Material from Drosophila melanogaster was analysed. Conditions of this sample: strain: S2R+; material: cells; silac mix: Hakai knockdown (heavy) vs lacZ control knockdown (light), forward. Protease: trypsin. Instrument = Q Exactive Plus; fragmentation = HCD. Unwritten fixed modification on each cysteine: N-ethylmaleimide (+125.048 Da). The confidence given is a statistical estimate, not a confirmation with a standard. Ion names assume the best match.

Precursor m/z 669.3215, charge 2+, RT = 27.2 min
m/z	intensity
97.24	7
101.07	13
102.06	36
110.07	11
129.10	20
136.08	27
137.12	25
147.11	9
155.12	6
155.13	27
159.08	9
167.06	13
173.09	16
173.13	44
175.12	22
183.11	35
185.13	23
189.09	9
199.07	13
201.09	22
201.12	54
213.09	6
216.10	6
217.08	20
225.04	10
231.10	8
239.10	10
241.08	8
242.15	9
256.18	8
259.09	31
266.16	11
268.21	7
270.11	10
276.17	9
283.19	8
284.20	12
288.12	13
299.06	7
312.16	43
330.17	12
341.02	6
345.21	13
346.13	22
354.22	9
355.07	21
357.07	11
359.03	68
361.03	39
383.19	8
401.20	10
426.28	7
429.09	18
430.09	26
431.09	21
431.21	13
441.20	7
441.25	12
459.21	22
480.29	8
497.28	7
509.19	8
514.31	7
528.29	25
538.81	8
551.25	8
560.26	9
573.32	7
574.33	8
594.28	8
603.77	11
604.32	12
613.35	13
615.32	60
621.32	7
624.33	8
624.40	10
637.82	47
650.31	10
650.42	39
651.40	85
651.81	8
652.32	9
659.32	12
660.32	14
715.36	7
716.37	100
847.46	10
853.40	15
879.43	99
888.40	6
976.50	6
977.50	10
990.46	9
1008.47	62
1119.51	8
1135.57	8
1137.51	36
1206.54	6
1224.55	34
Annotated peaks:
101.07  Q immonium
102.06  E immonium
136.08  Y immonium
137.12  y_1-H2O
155.13  y_1
159.08  internal SA
173.13  a_2
183.11  b_2-H2O
189.09  internal TS
199.07  internal SE-H2O
201.12  b_2
217.08  internal SE
231.10  internal EE-CO
241.08  internal EE-H2O
259.09  internal EE
266.16  y_2-NH3
283.19  y_2
312.16  b_3-H2O
330.17  b_3
346.13  internal SEE
354.22  y_3
431.21  y_8-H2O(2+)
441.20  b_4-H2O
441.25  y_4
459.21  b_4
509.19  internal SEEY
528.29  y_5
560.26  y_10-H2O(2+)
603.77  y_11-H2O(2+)
615.32  y_6
660.32  p-H2O(2+)
716.37  y_7
879.43  y_8
990.46  y_9-H2O
1008.47  y_9
1119.51  y_10-H2O
1137.51  y_10
1206.54  y_11-H2O
1224.55  y_11
Match: LSEEYTSSSAQK(+8)
Estimated confidence: 99%
Alternatives: nothing close
PTMs: a heavy SILAC label on K12
Precursor error: +3.5 ppm
Explained intensity: 53%
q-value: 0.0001
Protein match: CP60 (Map60, Q24147)
Position in protein: 240-251
Species: Drosophila melanogaster
Order not shown by the fragments: none